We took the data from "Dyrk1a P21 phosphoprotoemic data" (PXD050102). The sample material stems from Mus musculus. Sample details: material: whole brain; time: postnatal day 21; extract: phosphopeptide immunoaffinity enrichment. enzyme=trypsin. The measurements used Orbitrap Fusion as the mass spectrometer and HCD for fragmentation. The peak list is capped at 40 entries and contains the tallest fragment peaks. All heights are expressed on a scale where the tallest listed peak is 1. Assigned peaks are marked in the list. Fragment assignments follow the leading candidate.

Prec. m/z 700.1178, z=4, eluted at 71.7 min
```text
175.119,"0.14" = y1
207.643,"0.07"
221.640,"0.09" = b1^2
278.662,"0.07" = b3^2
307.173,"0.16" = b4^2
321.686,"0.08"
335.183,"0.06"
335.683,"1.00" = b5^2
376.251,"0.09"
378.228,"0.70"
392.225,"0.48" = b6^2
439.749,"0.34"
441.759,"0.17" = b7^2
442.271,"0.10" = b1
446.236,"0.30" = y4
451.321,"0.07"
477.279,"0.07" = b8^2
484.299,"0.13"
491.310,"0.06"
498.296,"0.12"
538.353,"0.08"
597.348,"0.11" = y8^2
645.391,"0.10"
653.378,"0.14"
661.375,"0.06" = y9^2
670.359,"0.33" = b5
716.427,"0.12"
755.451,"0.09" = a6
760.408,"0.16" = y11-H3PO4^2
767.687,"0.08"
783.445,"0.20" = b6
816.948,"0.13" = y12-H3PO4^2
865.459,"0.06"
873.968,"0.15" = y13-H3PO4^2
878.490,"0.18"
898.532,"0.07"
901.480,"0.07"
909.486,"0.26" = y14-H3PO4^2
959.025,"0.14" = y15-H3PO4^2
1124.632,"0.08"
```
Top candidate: (+304.21)-HGGGGIVANLS(+79.97)EQSLK(+304.21)DGVDR (0.95) / (+304.21)-HGGGGIVANLSEQS(+79.97)LK(+304.21)DGVDR (0.05)
These differ only in where the modification sits.
Formula: C103[13C]14H196N31[15N]4O41P | Protein's organism: Mus musculus | Measured neutral mass: 2796.442 Da | Residues whose order the peaks leave open: N9-E12, S14-D17, G18-D20